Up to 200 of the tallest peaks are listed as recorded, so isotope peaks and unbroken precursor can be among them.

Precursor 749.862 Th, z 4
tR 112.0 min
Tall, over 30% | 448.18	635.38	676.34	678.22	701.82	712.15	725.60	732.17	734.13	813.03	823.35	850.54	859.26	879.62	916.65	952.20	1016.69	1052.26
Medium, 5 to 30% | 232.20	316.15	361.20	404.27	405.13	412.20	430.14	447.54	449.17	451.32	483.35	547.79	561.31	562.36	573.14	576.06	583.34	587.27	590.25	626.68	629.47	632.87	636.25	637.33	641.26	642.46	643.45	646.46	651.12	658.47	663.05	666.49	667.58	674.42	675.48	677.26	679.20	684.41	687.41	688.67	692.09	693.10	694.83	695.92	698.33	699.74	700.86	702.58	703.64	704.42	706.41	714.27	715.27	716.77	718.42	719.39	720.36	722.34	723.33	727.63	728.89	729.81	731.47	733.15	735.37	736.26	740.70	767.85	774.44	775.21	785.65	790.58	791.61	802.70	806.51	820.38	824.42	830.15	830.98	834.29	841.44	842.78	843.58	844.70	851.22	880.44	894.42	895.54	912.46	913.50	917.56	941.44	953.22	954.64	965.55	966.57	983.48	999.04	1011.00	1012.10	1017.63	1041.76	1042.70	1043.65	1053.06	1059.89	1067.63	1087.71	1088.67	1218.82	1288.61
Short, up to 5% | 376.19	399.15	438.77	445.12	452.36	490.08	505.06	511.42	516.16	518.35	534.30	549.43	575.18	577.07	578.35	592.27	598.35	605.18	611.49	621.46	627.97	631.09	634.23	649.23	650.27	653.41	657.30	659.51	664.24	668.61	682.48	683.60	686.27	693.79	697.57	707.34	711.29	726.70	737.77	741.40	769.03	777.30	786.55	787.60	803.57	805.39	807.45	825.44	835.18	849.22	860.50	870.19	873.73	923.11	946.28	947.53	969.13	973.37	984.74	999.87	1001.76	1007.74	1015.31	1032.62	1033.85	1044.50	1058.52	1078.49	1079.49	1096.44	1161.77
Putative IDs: {"(+304.21)-AVDWIFSHIDDLDAEAAM(+15.99)DISEGR": 0.99}
Modifications: a TMTpro tag on the N-terminus and oxidation on M18 | Calculated monoisotopic mass: 2995.4194 Da | Explained intensity: 31% | Backbone bonds with an ion: 14 of 23 | Protein: Ubiquitin carboxyl-terminal hydrolase 5 (USP5, P45974) | Neutral mass: 2995.419 Da
Fragment assignments: y(2) = 232.20, y(3) = 361.20, b(1) = 376.19, y(7)^2 = 412.20, y(4) = 448.18, y(4) M+1 = 449.17, y(9)^2 = 483.35, y(5) = 561.31, b(3) = 590.25, y(6) = 676.34, y(6) M+1 = 677.26, b(11)^2 = 802.70, y(7) = 823.35, y(7) M+1 = 824.42, b(12)^2 = 859.26, y(8) = 894.42, y(8) M+1 = 895.54, b(13)^2 = 916.65, b(14)^2 = 952.20, y(9) = 965.55, y(9) M+1 = 966.57, b(15)^2 = 1016.69, b(16)^2 = 1052.26, b(17)^2 = 1087.71, b(19)^2 = 1218.82

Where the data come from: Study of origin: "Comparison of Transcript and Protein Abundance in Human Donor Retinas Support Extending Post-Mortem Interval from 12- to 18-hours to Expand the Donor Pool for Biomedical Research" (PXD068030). Sample organism: Homo sapiens. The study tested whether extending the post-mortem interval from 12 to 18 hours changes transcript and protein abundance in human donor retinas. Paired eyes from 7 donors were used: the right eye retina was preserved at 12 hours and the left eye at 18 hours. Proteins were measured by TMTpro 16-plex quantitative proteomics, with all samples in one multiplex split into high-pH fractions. The sample: material: retina (macular punch inferior to fovea); mixed in multiplex: post-mortem interval 12 h and 18 h, 7 donors; fraction: high pH fraction 25% acetonitrile. Cleavage enzyme: trypsin. The instrument was Orbitrap Eclipse, and the fragmentation method was CID. The fragment scans are low resolution (about ±0.5 m/z).